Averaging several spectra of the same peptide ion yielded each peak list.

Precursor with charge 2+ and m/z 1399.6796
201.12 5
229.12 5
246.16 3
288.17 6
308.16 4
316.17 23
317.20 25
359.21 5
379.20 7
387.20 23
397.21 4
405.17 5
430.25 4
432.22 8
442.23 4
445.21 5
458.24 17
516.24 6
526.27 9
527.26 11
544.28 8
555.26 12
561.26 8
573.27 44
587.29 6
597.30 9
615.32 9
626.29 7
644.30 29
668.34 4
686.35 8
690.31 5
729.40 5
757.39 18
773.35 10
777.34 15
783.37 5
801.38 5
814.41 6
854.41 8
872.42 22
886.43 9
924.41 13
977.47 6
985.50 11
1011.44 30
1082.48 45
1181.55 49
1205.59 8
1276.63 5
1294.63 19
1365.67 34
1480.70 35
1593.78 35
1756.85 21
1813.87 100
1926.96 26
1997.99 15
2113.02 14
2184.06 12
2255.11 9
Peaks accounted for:
246.16: y2
317.20: y3
432.22: y4
561.26: y5
690.31: y6
777.34: y7
924.41: y8
1011.44: y9
1082.48: y10
1181.55: y11
1294.63: y12
1365.67: y13
1480.70: y14
1593.78: y15
1756.85: y16
1813.87: y17
1926.96: y18
1997.99: y19
2113.02: y20
2184.06: y21
2255.11: y22
229.12: b2
397.21: b4
544.28: b5
615.32: b6
686.35: b7
801.38: b8
872.42: b9
985.50: b10
1205.59: b12
1276.63: y12-H2O
308.16: b3-H2O
379.20: b4-H2O
526.27: b5-H2O
597.30: b6-H2O
668.34: b7-H2O
783.37: b8-H2O
854.41: b9-H2O
201.12: a2
316.17: internal-PAF
387.20: internal-PAFA
405.17: internal-FAAD
458.24: internal-PAFAA
573.27: internal-PAFAAD
Rank 1: EVPAFAADAIGYLDAIVASFSEEDAAR
Certainty: 0.99
Formula: C125H188N30O43 | Cleavages seen: 23 of 26 | From protein: Adenylosuccinate lyase (purB, P0AB89) | Residues: 55-81 | Order not fixed by the main ion series: E1-V2, P3-A4, A26-R27

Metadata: Species of origin: Escherichia coli. Fragmentation was done with HCD.